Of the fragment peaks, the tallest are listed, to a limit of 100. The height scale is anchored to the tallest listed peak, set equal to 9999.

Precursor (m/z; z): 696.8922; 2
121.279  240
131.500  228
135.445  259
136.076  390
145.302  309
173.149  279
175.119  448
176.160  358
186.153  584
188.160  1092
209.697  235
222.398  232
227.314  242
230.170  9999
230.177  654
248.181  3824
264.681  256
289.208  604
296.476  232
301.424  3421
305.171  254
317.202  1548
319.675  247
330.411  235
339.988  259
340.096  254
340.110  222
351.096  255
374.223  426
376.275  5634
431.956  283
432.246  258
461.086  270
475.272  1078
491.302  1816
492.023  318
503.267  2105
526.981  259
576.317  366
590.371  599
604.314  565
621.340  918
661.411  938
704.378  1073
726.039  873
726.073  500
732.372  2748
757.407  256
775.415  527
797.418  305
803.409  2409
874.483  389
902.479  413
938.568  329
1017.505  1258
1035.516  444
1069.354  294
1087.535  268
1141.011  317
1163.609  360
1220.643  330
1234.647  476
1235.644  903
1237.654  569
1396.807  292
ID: (+229.16)-SGETQAVDK(+229.16) - 99%
Modified residues: a TMT 6/10/11-plex tag on the N-terminus and a TMT 6/10/11-plex tag on K9 | Molecular formula: C53[13C]8H103N13[15N]2O21 | Error: +2.6 ppm | Intensity explained: 59% | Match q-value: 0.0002 | Protein match: FMR1-interacting protein NUFIP2 (Nufip2, Q5F2E7) | Location: 173-181 | Observed mass: 1391.770 Da
Fragment assignments: whole tag (230.170) | a1 (289.208) | b1 (317.202) | b2 (374.223) | y1 (376.275) | a3 (475.272) | y2 (491.302) | b3 (503.267) | a4 (576.317) | y3 (590.371) | b4 (604.314) | y4 (661.411) | a5 (704.378) | b5 (732.372) | a6 (775.415) | b6 (803.409) | a7 (874.483) | b7 (902.479) | b8 (1017.505)

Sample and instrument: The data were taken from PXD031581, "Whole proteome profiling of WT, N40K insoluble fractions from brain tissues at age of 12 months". This one is from Mus musculus. Sample conditions: run type: fraction series; material: hippocampus; time: 12 months of age; extract: RIPA-insoluble fraction (8 M urea, 2% SDS); tmt mix: wild type and N40K transgenic; fraction: 25. Digestion of the proteins employed trypsin. The instrument in this experiment was Q Exactive HF; ions were fragmented by HCD.